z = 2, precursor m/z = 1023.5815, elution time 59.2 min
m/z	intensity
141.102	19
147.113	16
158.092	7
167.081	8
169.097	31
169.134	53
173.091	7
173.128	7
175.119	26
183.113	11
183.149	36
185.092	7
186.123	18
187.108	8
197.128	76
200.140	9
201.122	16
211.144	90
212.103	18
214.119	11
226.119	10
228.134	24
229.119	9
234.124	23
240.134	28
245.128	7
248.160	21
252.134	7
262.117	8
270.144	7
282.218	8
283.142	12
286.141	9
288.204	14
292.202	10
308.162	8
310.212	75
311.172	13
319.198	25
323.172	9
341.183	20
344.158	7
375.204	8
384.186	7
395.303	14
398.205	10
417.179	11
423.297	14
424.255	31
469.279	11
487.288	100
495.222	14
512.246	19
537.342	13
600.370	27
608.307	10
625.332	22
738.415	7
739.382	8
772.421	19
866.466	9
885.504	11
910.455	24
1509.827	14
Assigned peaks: 147.113 y1; 183.149 a2; 211.144 b2; 240.134 internal-PAA; 248.160 y2; 252.134 internal-PAT-18; 270.144 internal-PAT; 282.218 a3; 283.142 internal-NPA; 286.141 internal-IGD; 292.202 b3-18; 310.212 b3; 319.198 y3; 341.183 internal-PAAT; 344.158 internal-TQN; 384.186 internal-NPAT; 395.303 a4; 398.205 internal-PATQ; 423.297 b4; 424.255 internal-PVIN; 469.279 y5-18; 487.288 y5; 512.246 internal-PATQN; 537.342 b5; 600.370 y6; 625.332 internal-PATQNI; 772.421 y8; 885.504 y9; 1509.827 y15
Proposed peptide: IPVINPATQNIIGDIPAATK (99%)
Elemental formula: C92H156N24O28
Error: -1.8 ppm
Matched intensity: 56%
Bonds covered: 11 of 19
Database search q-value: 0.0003
Precursor neutral mass: 2045.148 Da
Residues the ladder does not order: I1-P2, P6-I11, G13-D14, P16-A17

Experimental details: Peptides were generated by digestion with trypsin. The peptide ions were fragmented by HCD.